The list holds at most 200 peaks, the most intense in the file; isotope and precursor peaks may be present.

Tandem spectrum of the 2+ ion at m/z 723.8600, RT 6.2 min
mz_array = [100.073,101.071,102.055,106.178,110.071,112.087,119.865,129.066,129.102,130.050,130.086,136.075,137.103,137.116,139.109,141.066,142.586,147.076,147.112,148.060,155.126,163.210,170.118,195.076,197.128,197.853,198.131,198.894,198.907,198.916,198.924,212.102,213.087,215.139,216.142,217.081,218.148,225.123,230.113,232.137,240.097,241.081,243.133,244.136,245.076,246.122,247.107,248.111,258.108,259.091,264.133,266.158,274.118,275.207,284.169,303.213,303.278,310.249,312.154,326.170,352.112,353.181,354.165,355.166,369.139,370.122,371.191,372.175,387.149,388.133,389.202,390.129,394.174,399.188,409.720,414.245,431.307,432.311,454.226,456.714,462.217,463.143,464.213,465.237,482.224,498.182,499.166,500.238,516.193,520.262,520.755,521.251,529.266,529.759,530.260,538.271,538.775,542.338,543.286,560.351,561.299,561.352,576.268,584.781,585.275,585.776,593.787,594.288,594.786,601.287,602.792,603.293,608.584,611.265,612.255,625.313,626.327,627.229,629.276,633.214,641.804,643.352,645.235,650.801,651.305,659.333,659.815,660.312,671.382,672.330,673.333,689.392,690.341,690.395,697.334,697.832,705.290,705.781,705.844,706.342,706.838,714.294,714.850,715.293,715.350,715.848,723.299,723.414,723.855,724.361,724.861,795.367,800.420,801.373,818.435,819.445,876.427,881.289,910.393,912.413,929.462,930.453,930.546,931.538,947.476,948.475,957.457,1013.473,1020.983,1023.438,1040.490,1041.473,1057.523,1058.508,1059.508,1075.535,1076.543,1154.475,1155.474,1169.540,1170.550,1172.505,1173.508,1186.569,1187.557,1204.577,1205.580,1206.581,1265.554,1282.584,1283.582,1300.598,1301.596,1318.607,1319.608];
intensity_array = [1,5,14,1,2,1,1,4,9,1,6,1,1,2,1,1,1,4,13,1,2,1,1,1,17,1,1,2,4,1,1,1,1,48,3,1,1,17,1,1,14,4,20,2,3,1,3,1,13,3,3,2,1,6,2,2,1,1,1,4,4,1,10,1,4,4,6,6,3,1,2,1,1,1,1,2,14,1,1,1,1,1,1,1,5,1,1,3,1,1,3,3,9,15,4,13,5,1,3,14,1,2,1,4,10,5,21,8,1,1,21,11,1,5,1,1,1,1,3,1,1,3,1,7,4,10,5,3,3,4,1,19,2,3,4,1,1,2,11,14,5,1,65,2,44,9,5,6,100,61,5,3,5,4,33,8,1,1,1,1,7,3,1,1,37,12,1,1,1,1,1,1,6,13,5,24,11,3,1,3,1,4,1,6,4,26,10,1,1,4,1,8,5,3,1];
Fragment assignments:
m/z 147.112: y1 +K
m/z 275.207: y2 +K
m/z 431.307: y3 +R
m/z 560.351: y4 +E
m/z 689.392: y5 +E
m/z 818.435: y6 +E
m/z 409.720: y6²⁺
m/z 947.476: y7 +E
m/z 1075.535: y8 +Q
m/z 538.271: y8²⁺
m/z 1204.577: y9 +E
m/z 602.792: y9²⁺
m/z 659.333: y10²⁺ +L
m/z 243.133: b2 +EL
m/z 372.175: b3 +E
m/z 500.238: b4 +Q
m/z 629.276: b5 +E
m/z 1172.505: b9
m/z 1300.598: b10 +K
m/z 650.801: b10²⁺
m/z 129.102: y1-H2O
m/z 130.086: y1-NH3
m/z 542.338: y4-H2O
m/z 671.382: y5-H2O
m/z 800.420: y6-H2O
m/z 929.462: y7-H2O
m/z 930.453: y7-NH3
m/z 465.237: y7-H2O²⁺
m/z 1057.523: y8-H2O
m/z 1058.508: y8-NH3
m/z 529.266: y8-H2O²⁺
m/z 529.759: y8-NH3²⁺
m/z 1186.569: y9-H2O
m/z 1187.557: y9-NH3
m/z 593.787: y9-H2O²⁺
m/z 225.123: b2-H2O
m/z 354.165: b3-H2O
m/z 482.224: b4-H2O
m/z 611.265: b5-H2O
m/z 612.255: b5-NH3
m/z 1282.584: b10-H2O
m/z 102.055: a1
m/z 215.139: a2
m/z 714.850: p-H2O²⁺
m/z 723.855: p²⁺
m/z 230.113: internal EQ-CO
m/z 240.097: internal EQ-H2O
m/z 241.081: internal EE-H2O
m/z 258.108: internal EQ
m/z 259.091: internal EE
m/z 353.181: internal LEQ-H2O
m/z 369.139: internal EQE-H2O
m/z 370.122: internal EEE-H2O
m/z 371.191: internal LEQ
m/z 387.149: internal EQE
m/z 388.133: internal EEE
m/z 414.245: internal ERK
m/z 516.193: internal EQEE
m/z 543.286: internal EERK
m/z 101.071: imm(Q)
m/z 112.087: imm(R-NH3)
m/z 216.142: a2 13C
m/z 244.136: b2 13C
m/z 355.166: b3-H2O 13C
m/z 432.311: y3 13C
m/z 530.260: y8-NH3²⁺ 13C
m/z 538.775: y8²⁺ 13C
m/z 561.352: y4 13C
m/z 594.288: y9-H2O²⁺ 13C
m/z 594.786: y9-H2O²⁺ 13C2
m/z 603.293: y9²⁺ 13C
m/z 651.305: b10²⁺ 13C
m/z 690.395: y5 13C
m/z 715.350: p-H2O²⁺ 13C
m/z 715.848: p-H2O²⁺ 13C2
m/z 724.361: p²⁺ 13C
m/z 724.861: p²⁺ 13C2
m/z 948.475: y7 13C
m/z 1059.508: y8-NH3 13C
m/z 1076.543: y8 13C
m/z 1173.508: b9 13C
m/z 1205.580: y9 13C
m/z 1206.581: y9 13C2
m/z 1283.582: b10-H2O 13C
m/z 1301.596: b10 13C
Top candidate: ELEQEEEERKK (0.90)
Mods: none; Precursor mass error: +3.9 ppm; Intensity explained: 80%; Cleavages seen: 10 of 10; Protein's organism: Homo sapiens; Residues the ladder does not order: none

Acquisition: Species of origin: Homo sapiens. Recorded for this sample: strain: HEK293; material: cells; extract: total proteome; method: SILAC labelling; fraction: 04. Enzyme: trypsin. How were the ions fragmented? By HCD.